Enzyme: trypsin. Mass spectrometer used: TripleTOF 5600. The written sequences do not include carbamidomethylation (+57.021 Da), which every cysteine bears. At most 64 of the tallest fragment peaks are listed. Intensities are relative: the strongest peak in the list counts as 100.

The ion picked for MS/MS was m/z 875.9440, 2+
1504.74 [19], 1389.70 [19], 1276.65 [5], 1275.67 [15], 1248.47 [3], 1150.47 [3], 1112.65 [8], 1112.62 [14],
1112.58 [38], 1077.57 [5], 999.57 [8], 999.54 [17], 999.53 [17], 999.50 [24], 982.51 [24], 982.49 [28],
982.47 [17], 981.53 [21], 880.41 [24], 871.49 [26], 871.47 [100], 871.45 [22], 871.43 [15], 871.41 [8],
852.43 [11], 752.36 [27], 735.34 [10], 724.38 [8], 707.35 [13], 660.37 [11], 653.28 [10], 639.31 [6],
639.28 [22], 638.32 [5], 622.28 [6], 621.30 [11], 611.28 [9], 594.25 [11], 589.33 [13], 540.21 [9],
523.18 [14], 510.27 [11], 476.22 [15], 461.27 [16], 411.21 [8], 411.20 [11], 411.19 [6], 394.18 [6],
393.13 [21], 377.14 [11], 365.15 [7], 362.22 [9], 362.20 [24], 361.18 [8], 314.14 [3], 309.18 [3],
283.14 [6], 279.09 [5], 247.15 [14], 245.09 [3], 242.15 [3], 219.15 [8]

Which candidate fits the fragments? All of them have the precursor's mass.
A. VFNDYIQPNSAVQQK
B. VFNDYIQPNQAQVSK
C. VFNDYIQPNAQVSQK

Result: C, VFNDYIQPNAQVSQK. Series b and y, matched ions: 12 for A, 13 for B and 16 for C.

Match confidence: 99%
Annotated peaks:
| m/z | ion |
|---|---|
| 219.15 | a2 |
| 242.15 | IQ internal |
| 247.15 | b2 |
| 314.14 | NAQ internal |
| 361.18 | b3 |
| 362.20 | y3 |
| 411.20 | QPNA internal |
| 461.27 | y4 |
| 476.22 | b4 |
| 510.27 | PNAQV internal |
| 540.21 | FNDY internal |
| 589.33 | y5 |
| 639.28 | b5 |
| 660.37 | y6 |
| 735.34 | b6-NH3 |
| 752.36 | b6 |
| 852.43 | a7 |
| 871.47 | y8 |
| 880.41 | b7 |
| 981.53 | y9-H2O |
| 982.49 | y9-NH3 |
| 999.53 | y9 |
| 1112.62 | y10 |
| 1275.67 | y11 |
| 1389.70 | b12 |
| 1504.74 | y13 |